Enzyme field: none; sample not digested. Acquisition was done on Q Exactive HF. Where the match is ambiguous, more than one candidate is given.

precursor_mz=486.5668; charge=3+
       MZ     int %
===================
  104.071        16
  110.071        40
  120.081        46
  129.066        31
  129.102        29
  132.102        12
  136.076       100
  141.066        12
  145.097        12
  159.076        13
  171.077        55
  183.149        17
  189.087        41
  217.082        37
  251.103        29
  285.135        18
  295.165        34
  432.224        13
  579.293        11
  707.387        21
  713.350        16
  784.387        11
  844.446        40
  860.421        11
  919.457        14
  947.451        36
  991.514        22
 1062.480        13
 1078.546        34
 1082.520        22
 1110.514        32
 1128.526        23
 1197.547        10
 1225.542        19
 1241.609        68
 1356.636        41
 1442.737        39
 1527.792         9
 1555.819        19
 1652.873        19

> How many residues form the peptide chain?
The peptide is 11 residues long.

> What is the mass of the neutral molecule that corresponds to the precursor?
The m/z less the proton mass (1.00728), all multiplied by 3, is 1456.679 Da.

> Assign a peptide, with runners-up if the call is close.
TDYSFHKFHYL
Match confidence: firm

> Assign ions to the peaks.
- 132.102: y1
- 295.165: y2
- 432.224: y3
- 579.293: y4
- 707.387: y5
- 844.446: y6
- 991.514: y7
- 1078.546: y8
- 1241.609: y9
- 1356.636: y10
- 217.082: b2
- 189.087: a2
- 251.103: internal YS
- 285.135: internal FH
- 110.071: imm(H)
- 120.081: imm(F)
- 136.076: imm(Y)

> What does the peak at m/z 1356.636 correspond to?
The ion at m/z 1356.636 is y10, corresponding to the last 10 residues (DYSFHKFHYL), charge 1+.

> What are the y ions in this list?
y1, y2, y3, y4, y5, y6, y7, y8, y9 and y10.

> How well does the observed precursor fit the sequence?
theoretical_mz=486.5665; error=+0.7 ppm.

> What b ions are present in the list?
b2.